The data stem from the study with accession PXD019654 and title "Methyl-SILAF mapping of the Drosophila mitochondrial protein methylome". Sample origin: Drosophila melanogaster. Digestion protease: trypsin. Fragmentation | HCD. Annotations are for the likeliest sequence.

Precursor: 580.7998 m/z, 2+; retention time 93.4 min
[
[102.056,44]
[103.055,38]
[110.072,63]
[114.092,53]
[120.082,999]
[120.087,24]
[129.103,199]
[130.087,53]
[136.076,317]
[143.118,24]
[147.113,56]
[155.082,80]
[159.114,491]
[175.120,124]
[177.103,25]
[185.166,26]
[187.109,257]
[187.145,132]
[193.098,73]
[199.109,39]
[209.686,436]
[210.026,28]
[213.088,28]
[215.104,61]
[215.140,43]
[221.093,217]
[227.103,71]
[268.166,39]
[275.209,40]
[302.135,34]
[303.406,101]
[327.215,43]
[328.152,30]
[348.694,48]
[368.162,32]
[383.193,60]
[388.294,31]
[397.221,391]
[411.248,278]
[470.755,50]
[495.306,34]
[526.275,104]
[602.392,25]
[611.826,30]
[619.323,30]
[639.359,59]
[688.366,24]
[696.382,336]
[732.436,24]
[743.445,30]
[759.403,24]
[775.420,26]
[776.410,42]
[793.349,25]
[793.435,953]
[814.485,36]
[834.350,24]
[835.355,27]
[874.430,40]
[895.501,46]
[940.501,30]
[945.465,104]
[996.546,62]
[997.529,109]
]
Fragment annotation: [(110.072, "H immonium"), (120.082, "F immonium"), (136.076, "Y immonium"), (155.082, "internal PG"), (175.120, "y1"), (193.098, "a2"), (221.093, "b2"), (268.166, "internal PGL"), (348.694, "y6²⁺"), (368.162, "b3"), (383.193, "internal PGLD"), (397.221, "y7²⁺"), (411.248, "y3"), (470.755, "y8²⁺"), (526.275, "y4"), (619.323, "internal PGLDHV"), (639.359, "y5"), (696.382, "y6"), (775.420, "y7-H2O"), (776.410, "y7-NH3"), (793.435, "y7"), (940.501, "y8"), (997.529, "y9")]
Rank 1: YGFPGLDHVR, probability 0.99
Precursor mass error: +6.5 ppm | Intensity explained: 60% | Bonds covered: 8 of 9 | Source protein: Endonuclease (EndoG, Q7JXB9) | Taxon: Drosophila melanogaster | Stretches of unproven order: H8-V9